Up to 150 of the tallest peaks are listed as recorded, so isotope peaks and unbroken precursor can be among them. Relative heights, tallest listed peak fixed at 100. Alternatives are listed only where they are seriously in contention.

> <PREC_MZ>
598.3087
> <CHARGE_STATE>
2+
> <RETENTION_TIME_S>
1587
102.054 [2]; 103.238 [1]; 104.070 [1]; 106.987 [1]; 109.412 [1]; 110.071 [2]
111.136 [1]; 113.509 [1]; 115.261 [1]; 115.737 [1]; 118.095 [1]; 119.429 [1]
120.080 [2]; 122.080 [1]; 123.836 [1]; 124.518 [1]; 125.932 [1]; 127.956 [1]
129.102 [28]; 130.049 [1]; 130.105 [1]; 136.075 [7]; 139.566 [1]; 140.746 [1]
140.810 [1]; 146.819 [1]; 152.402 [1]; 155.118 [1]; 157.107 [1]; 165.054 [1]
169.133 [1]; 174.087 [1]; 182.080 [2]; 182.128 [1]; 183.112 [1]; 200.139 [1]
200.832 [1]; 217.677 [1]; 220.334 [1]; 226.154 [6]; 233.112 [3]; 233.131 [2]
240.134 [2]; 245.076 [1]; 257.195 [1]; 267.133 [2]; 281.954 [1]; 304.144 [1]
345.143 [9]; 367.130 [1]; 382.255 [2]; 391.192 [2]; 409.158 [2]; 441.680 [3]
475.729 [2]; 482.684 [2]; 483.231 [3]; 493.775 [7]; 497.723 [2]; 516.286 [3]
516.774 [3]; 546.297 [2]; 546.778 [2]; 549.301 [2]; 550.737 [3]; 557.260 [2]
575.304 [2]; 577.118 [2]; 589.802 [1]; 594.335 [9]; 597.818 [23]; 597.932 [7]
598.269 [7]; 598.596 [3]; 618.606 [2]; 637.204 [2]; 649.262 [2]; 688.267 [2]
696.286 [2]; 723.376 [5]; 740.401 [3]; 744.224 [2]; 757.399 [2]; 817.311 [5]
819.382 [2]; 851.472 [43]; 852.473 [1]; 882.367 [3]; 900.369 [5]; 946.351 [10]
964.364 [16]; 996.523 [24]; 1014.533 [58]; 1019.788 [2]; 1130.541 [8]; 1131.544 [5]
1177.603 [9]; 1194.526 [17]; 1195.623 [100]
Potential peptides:
  RPKPDEKYY - 0.99
Chemical formula: C55H82N14O16 | Theoretical neutral mass: 1194.6033 Da | Error: -0.4 ppm | Matched intensity: 31%
Explained peaks:
* 182.080 = y1+ +Y
* 345.143 = y2+ +Y
* 382.255 = b3+ +RPK
* 594.335 = b5+ +PD
* 723.376 = b6+ +E
* 851.472 = b7+ +K
* 1014.533 = b8+ +Y
* 996.523 = b8-H2O+
* 102.054 = imm. E
* 136.075 = imm. Y
* 852.473 = b7+ iso1

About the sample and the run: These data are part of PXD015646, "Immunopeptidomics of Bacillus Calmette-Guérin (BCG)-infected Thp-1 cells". Experimental condition: organism: Homo sapiens infected with Mycobacterium bovis BCG; strain: THP-1; material: macrophage-like cells (PMA-differentiated); treatment: infection with BCG-GFP; extract: HLA class I-bound peptides (W6/32 immunoprecipitation); fraction: pooled odd HPLC fractions. These are peptides measured without any protease digest. Acquisition was done on Orbitrap Fusion Lumos.